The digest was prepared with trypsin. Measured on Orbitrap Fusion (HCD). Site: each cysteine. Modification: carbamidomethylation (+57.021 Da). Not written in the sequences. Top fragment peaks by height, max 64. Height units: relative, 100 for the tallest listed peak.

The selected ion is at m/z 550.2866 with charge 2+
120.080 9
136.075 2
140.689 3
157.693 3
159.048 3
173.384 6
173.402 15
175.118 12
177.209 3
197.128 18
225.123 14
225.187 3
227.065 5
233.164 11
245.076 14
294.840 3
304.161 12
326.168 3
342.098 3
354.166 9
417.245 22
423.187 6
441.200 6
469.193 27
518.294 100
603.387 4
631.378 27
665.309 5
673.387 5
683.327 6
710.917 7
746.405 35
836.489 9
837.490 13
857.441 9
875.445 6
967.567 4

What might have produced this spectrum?
[Gln->pyro-Glu]-QLEDITLER, probability 99%

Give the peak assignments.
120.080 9 unknown
136.075 2 unknown
140.689 3 unknown
157.693 3 unknown
159.048 3 unknown
173.384 6 unknown
173.402 15 unknown
175.118 12 y1
177.209 3 unknown
197.128 18 a2
225.123 14 b2
225.187 3 unknown
227.065 5 ED-H2O internal
233.164 11 unknown
245.076 14 ED internal
294.840 3 unknown
304.161 12 y2
326.168 3 a3
342.098 3 unknown
354.166 9 b3
417.245 22 y3
423.187 6 unknown
441.200 6 a4
469.193 27 b4
518.294 100 y4
603.387 4 unknown
631.378 27 y5
665.309 5 b6-H2O
673.387 5 unknown
683.327 6 b6
710.917 7 unknown
746.405 35 y6
836.489 9 unknown
837.490 13 unknown
857.441 9 y7-H2O
875.445 6 y7
967.567 4 unknown

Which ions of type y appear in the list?
y1, y2, y3, y4, y5, y6 and y7.

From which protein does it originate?
Argininosuccinate synthase (argG, A0A0D8FSV4), residues 282 to 290.

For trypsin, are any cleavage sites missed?
No site was missed.

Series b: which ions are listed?
b2, b3, b4 and b6.